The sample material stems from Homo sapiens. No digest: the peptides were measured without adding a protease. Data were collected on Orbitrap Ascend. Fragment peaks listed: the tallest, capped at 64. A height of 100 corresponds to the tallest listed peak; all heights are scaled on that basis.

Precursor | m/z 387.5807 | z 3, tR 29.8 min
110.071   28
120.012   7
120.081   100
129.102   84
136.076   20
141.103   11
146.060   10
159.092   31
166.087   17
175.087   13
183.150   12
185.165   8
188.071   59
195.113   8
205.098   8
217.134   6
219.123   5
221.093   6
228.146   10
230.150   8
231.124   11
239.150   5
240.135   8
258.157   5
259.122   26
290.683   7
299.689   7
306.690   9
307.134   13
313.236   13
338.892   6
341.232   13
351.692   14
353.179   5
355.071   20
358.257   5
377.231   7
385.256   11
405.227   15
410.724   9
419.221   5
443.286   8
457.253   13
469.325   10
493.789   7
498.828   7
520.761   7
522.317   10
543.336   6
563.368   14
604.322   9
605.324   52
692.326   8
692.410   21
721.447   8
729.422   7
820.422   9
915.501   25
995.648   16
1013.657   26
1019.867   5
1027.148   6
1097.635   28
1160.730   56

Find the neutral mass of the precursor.
(m/z − 1.00728) × 3 = 1159.720 Da.

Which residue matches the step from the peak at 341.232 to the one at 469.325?
The peaks are 128.093 apart, matching lysine (K) with residue mass 128.095.

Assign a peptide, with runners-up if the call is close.
RALKEIRKF
Certainty: very strong, 99%

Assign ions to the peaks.
166.09 y1, 563.37 y4, 692.41 y5, 228.15 b2, 341.23 b3, 469.33 b4, 299.69 b5++, 995.65 b8, 217.13 y3-NH3++, 290.68 b5-H2O++, 313.24 a3, 1160.73 precursor, 120.08 immonium F